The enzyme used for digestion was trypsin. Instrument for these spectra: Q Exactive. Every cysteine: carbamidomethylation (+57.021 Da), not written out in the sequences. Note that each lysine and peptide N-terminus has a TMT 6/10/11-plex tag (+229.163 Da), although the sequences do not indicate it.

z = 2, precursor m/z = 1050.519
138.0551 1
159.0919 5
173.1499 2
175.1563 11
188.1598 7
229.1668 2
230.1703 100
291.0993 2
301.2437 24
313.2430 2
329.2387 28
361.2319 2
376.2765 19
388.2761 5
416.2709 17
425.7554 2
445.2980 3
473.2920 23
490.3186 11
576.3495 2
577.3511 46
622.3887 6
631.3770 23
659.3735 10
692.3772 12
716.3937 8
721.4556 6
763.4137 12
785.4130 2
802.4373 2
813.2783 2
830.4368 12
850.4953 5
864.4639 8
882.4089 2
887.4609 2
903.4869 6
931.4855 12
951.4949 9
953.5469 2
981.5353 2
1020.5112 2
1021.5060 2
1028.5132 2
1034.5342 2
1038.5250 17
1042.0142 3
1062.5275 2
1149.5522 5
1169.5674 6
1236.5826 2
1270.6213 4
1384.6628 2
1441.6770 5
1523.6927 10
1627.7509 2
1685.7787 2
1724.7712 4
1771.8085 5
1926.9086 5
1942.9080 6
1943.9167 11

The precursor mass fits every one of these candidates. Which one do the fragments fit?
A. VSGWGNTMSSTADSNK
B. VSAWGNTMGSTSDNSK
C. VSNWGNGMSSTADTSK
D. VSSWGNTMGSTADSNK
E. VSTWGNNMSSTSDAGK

A, peptide VSGWGNTMSSTADSNK.

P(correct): 99%
Ions assigned: 159.09 immonium W, 230.17 tag ion, 301.24 a1, 329.24 b1, 376.28 y1, 388.28 a2, 416.27 b2, 445.30 a3, 473.29 b3, 490.32 y2, 577.35 y3, 631.38 a4, 659.37 b4, 692.38 y4, 716.39 b5, 763.41 y5, 802.44 a6, 830.44 b6, 864.46 y6, 903.49 a7, 931.49 b7, 951.49 y7, 1020.51 y8-18, 1021.51 y8-17, 1034.53 a8, 1038.53 y8, 1042.01 parent-17^2, 1062.53 b8, 1149.55 b9, 1169.57 y9, 1236.58 b10, 1270.62 y10, 1384.66 y11, 1441.68 y12, 1523.69 b13, 1627.75 y13, 1724.77 b15, 1771.81 y15